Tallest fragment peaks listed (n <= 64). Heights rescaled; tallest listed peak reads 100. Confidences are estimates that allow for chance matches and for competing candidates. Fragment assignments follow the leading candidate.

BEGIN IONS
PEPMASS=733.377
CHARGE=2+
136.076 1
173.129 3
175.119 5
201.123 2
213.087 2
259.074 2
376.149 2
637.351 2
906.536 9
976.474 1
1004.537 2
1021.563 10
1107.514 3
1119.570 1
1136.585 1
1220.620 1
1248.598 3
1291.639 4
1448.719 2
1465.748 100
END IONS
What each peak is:
175.119 y1 +R
637.351 y5
906.536 y7 +RL
1021.563 y8 +D
1136.585 y9 +D
201.123 b2 +SL
976.474 b8
1107.514 b9 +M
1291.639 b11 +IA
1004.537 y8-NH3
1119.570 y9-NH3
1248.598 y10-NH3
173.129 a2
1465.748 p
Proposed sequence: SLEDDRLFMIAR (confidence 0.99)
Mods: none; Elemental formula: C63H104N18O20S; Backbone bonds with an ion: 8 of 11; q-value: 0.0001; Precursor neutral mass: 1464.739 Da; Order not fixed by the main ion series: S1-L2, R6-L7, I10-A11

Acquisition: The study covers Spodoptera frugiperda and Trichoplusia ni. Digestion was done with trypsin. Fragments with a clear isotope pattern were recalculated as singly charged ions.